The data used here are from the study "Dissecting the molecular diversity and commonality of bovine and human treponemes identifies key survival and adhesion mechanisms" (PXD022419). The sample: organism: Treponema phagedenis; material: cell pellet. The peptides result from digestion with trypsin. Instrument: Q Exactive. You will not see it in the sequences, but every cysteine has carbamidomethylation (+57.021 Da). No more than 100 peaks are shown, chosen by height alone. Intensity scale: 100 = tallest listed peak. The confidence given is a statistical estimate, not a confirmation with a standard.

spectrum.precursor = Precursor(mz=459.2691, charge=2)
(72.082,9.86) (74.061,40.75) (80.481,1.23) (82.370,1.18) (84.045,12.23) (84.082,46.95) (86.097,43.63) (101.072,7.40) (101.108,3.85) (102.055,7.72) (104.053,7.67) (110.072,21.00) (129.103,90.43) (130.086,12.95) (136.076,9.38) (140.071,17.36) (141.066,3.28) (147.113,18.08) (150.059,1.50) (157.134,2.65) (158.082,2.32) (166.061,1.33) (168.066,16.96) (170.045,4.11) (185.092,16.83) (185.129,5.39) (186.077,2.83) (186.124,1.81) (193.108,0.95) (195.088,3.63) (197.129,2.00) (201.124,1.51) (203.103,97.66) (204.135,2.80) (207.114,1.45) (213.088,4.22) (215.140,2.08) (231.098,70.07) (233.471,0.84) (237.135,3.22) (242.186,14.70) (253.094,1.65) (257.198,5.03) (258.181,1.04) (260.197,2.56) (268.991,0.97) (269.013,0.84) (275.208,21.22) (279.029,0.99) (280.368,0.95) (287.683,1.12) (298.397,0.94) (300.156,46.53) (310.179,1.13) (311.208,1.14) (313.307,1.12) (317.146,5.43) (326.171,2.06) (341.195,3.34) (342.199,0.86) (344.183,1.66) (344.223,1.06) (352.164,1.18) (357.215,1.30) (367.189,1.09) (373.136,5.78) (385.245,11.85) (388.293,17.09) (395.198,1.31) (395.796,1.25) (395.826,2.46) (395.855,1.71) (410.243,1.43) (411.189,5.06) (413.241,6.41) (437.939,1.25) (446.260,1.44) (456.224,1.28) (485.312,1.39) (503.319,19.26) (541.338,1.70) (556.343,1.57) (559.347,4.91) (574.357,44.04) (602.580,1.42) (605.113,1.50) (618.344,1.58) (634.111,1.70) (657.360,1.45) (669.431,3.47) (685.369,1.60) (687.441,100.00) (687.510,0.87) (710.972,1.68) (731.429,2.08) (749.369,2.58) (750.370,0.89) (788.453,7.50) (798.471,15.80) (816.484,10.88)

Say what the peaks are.
a1 (74.061), Imm-E-H2O (84.045), Imm-K-NH3 (84.082), Imm-L/I (86.097), Imm-K (101.108), Imm-E (102.055), y1-H2O (129.103), y1-NH3 (130.086), y1 (147.113), internal LA-CO (157.134), internal LA (185.129), a2 (203.103), b2-H2O (213.088), b2 (231.098), internal LK (242.186), y2-H2O (257.198), y2-NH3 (258.181), y2 (275.208), y5++ (287.683), internal LAD (300.156), b3-H2O (326.171), b3 (344.183), y6++ (344.223), internal DLK (357.215), y3 (388.293), internal LADL (413.241), y4-H2O (485.312), y4 (503.319), y5-H2O (556.343), y5 (574.357), y6-H2O (669.431), y6 (687.441), y7-H2O (798.471), y7 (816.484)

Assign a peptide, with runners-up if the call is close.
TELADLKK
Probability: 0.99
Probably co-isolated: KGLADTALK [z=2] - b2 (186.124), y2 (260.197), y6 (618.344), b7 (657.360), y7 (731.429), y8 (788.453)